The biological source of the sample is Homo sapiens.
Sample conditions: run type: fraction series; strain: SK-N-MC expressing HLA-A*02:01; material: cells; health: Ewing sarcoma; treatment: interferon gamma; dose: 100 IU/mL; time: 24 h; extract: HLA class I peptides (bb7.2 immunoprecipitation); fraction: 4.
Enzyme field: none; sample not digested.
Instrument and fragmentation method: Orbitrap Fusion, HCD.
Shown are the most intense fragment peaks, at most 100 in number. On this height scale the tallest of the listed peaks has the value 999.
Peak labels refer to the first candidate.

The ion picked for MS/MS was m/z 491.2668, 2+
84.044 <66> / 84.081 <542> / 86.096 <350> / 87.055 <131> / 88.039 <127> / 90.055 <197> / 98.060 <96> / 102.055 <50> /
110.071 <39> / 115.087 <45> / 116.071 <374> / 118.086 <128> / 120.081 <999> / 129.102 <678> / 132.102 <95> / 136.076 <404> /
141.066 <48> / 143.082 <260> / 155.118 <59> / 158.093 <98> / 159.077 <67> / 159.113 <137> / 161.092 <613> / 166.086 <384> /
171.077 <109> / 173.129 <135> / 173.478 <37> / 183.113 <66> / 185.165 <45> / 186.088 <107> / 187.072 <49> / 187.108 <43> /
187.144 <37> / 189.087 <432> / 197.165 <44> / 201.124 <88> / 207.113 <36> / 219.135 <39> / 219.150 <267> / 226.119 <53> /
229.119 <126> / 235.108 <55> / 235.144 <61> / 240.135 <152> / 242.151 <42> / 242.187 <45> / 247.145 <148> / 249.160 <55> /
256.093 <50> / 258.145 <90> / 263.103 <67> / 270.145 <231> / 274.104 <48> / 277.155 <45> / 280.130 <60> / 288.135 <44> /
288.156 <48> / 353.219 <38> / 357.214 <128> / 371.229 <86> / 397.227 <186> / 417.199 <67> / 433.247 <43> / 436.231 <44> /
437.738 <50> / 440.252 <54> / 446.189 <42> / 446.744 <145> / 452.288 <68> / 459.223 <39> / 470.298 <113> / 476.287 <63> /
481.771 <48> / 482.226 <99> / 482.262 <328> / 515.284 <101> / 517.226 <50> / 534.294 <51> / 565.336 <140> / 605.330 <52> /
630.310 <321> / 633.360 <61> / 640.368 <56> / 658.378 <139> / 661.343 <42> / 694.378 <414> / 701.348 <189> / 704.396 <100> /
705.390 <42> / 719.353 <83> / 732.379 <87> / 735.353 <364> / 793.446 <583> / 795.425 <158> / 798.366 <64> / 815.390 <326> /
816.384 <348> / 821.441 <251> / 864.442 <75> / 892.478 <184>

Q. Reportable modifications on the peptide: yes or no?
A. Negative.

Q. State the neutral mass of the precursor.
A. The neutral mass is 980.519 Da, from (m/z − 1.00728) × 2.

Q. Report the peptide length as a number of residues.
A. Residue count: 9.

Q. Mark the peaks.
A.
161.09 y2
793.45 y7
84.08 imm(K-17)
189.09 b2
694.38 y6
136.08 imm(Y)
86.10 imm(L/I)
482.26 prec-18^2
143.08 y2-18
821.44 b7
270.15 b3-18
90.06 y1
397.23 y7^2
892.48 b8
446.74 b8^2
565.34 y5
658.38 b6
357.21 int(VEK)
470.30 int(VEKL)
171.08 b2-18
371.23 int(EKL)
417.20 b4
84.04 imm(E-18)
476.29 int(KLYA)
640.37 b6-18
534.29 int(EKLY)
102.06 imm(E)
437.74 b8-18^2
288.16 b3
353.22 int(EKL-18)

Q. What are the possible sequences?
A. STVEKLYAA
Match probability: 0.99

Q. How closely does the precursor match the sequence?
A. From the calculated m/z, 491.2662, an error of +1.2 ppm follows.

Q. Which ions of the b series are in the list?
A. b2, b3, b4, b6, b7 and b8.

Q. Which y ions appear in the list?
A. y1, y2, y5, y6 and y7.

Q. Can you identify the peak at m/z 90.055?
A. The peak at m/z 90.055 comes from y1, that is, the last residue (A), charge 1+.